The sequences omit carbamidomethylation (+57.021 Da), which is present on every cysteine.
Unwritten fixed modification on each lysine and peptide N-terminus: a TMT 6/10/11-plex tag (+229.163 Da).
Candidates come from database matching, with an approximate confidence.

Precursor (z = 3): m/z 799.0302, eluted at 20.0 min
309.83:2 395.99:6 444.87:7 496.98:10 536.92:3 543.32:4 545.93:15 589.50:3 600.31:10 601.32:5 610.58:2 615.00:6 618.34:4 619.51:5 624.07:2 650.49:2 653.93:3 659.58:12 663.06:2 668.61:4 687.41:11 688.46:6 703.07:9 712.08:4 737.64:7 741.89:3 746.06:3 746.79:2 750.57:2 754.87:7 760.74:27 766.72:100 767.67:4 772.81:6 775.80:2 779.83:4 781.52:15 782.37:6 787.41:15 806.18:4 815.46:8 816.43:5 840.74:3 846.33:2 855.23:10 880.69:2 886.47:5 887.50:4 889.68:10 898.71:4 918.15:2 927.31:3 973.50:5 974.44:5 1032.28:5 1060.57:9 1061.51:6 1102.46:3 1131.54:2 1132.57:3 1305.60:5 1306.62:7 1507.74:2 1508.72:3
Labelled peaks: 543.32 y5; 600.31 y6 +G; 687.41 y7 +S; 815.46 y8 +Q; 886.47 y9 +A; 973.50 y10 +S; 1131.54 y12 +AS; 1305.60 y14 +SS; 1507.74 y16 +SD; 444.87 b5++; 545.93 b7++ +SD; 712.08 b11++; 855.23 b14++ +SAQ; 618.34 b3-H3PO4; 309.83 b3-H3PO4++; 395.99 b5-H3PO4++; 496.98 b7-H3PO4++; 619.51 b10-H3PO4++; 659.58 b10-H2O++; 663.06 b11-H3PO4++; 703.07 b11-H2O++; 741.89 b13-H3PO4++; 806.18 b14-H3PO4++; 889.68 b15-H2O++; 1060.57 y11 or b19++; 766.72 parent-H3PO4+++; 601.32 y6 13C; 816.43 y8 13C
Sequences that fit:
* RYS[Phospho]GDSDSSASSAQSGPLGTR (0.95)
Elemental formula: C90[13C]4H153N29[15N]O41P; Monoisotopic mass: 2394.0652 Da; Intensity explained: 60%; Bond coverage: 9 of 20; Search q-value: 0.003; Species: Homo sapiens; Neutral mass: 2394.069 Da

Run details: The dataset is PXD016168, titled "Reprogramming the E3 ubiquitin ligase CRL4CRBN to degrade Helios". Organism of origin: Homo sapiens. Experimental condition: run type: fraction series; strain: Jurkat; material: cells; health: T-cell acute lymphoblastic leukemia cell line; time: 4 hours; tmt channels: vehicle (DMSO) x3, ALV1 1 µM, ALV2 1 µM; fraction: 4. Proteins were digested with trypsin. Instrument: Orbitrap Fusion Lumos; fragmentation: CID. The fragment scans are low resolution (about ±0.5 m/z).